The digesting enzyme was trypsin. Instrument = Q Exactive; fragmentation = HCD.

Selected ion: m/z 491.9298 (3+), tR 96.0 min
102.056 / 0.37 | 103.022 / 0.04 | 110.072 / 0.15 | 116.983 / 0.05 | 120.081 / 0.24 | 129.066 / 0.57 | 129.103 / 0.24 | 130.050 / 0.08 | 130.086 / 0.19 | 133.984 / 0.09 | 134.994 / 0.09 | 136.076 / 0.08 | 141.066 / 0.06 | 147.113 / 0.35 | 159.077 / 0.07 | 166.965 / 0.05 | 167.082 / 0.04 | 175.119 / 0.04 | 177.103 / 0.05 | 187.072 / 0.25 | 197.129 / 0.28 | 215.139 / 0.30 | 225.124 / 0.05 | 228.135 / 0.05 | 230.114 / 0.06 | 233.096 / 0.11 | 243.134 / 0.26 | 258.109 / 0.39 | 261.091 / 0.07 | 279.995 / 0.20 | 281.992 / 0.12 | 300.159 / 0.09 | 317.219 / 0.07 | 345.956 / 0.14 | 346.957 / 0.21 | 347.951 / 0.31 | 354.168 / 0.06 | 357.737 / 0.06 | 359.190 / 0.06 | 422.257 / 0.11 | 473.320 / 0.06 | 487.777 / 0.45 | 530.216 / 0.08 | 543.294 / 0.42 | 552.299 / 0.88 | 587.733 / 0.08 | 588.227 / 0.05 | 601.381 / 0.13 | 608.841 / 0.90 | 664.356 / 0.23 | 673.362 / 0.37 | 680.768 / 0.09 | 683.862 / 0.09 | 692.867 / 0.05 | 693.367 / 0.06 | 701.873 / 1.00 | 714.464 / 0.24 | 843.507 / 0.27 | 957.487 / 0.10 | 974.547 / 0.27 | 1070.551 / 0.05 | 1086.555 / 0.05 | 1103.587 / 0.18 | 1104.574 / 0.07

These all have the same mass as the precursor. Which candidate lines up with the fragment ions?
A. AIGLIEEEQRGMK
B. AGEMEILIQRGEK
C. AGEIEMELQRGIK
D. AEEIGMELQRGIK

C.

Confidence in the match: 99%
Labelled peaks: imm. E (102.06) | b2 (129.07) | y1-H2O (129.10) | y1-NH3 (130.09) | y1 (147.11) | int GE-CO (159.08) | int GE (187.07) | int EI-CO (215.14) | int EI-H2O (225.12) | a3 (230.11) | int EM-CO (233.10) | int EI (243.13) | b3 (258.11) | int EM (261.09) | int GEI (300.16) | y3 (317.22) | y6++ (357.74) | y7++ (422.26) | y4 (473.32) | y8++ (487.78) | y9-H2O++ (543.29) | y9++ (552.30) | y5 (601.38) | y10++ (608.84) | y11-H2O++ (664.36) | y11++ (673.36) | y12-H2O++ (692.87) | y12-NH3++ (693.37) | y12++ (701.87) | y6 (714.46) | y7 (843.51) | y8 (974.55) | y9-NH3 (1086.56) | y9 (1103.59)